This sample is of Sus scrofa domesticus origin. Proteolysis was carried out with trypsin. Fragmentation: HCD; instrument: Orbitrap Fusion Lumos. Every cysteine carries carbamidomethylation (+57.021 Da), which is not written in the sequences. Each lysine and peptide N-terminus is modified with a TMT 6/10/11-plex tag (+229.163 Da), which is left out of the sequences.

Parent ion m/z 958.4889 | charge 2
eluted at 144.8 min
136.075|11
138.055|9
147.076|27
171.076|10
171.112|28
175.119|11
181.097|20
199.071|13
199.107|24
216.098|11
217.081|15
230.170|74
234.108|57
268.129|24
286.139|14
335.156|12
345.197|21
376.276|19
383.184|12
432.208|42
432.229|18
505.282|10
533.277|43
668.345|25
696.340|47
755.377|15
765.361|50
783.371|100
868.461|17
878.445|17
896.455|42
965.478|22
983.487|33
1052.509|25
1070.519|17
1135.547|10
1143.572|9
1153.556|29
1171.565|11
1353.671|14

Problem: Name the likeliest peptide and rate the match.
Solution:
#1 DSTYSLSSTLSLPTSQ: 0.99

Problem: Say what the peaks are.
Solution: 783.371 -> b5; 230.170 -> tag ion; 234.108 -> y2; 765.361 -> b5-H2O; 696.340 -> b4; 533.277 -> b3; 896.455 -> b6; 432.208 -> y4; 983.487 -> b7; 1153.556 -> b9-H2O; 171.112 -> PT-CO internal; 147.076 -> y1; 1052.509 -> b8-H2O; 668.345 -> a4; 268.129 -> PTS-H2O internal; 199.107 -> PT internal; 965.478 -> b7-H2O; 345.197 -> b1; 181.097 -> PT-H2O internal; 432.229 -> b2; 868.461 -> a6; 878.445 -> b6-H2O; 1070.519 -> b8; 217.081 -> y2-NH3; 755.377 -> a5; 1353.671 -> b11-H2O; 286.139 -> PTS internal; 335.156 -> y3; 136.075 -> imm(Y); 1171.565 -> b9; 216.098 -> y2-H2O; 505.282 -> a3; 1143.572 -> a9

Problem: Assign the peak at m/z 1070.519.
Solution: The ion at m/z 1070.519 is b8, corresponding to the first 8 residues (DSTYSLSS), charge 1+.

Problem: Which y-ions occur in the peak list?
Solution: y1, y2, y3 and y4.